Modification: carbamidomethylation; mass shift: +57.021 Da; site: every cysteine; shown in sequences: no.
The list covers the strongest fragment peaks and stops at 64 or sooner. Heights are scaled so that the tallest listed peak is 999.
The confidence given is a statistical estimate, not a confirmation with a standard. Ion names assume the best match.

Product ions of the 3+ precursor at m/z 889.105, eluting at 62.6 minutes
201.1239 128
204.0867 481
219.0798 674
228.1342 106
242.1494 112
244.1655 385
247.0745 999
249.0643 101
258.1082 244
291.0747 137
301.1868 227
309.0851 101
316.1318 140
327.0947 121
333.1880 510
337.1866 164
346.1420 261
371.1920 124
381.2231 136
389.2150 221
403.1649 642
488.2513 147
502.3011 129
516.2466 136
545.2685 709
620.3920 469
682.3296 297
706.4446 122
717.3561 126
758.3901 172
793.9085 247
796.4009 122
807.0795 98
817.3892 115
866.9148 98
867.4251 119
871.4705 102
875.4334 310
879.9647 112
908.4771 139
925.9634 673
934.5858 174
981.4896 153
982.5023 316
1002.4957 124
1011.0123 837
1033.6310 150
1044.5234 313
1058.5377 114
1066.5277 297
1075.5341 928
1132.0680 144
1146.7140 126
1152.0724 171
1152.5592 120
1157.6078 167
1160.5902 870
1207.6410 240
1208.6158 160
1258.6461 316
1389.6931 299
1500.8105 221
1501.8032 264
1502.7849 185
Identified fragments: 247.0745 [b2], 1075.5341 [y20(2+)], 1160.5902 [y22(2+)], 1011.0123 [y19(2+)], 545.2685 [y5], 219.0798 [a2], 925.9634 [y17(2+)], 403.1649 [b4], 333.1880 [y3], 982.5023 [y18(2+)], 875.4334 [y16(2+)], 682.3296 [y6], 1066.5277 [y20-H2O(2+)], 346.1420 [b3], 793.9085 [y15(2+)], 1207.6410 [y11], 758.3901 [y14(2+)], 1152.0724 [y22-NH3(2+)], 488.2513 [a5], 1132.0680 [y21(2+)], 516.2466 [b5], 1002.4957 [y19-NH3(2+)], 866.9148 [y16-NH3(2+)], 807.0795 [y23(3+)]
Assignment: DMVGIEGITYAGNHGLEILHPDGTR (0.99)
PTMs: none | Share of listed intensity explained: 58% | Cleavages seen: 14 of 24 | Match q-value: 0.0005 | Observed mass: 2664.293 Da

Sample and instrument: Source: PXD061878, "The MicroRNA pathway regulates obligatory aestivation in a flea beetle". The sample derives from Psylliodes chrysocephalus. The peptides result from digestion with trypsin. Instrument: Q Exactive (fragmentation by HCD).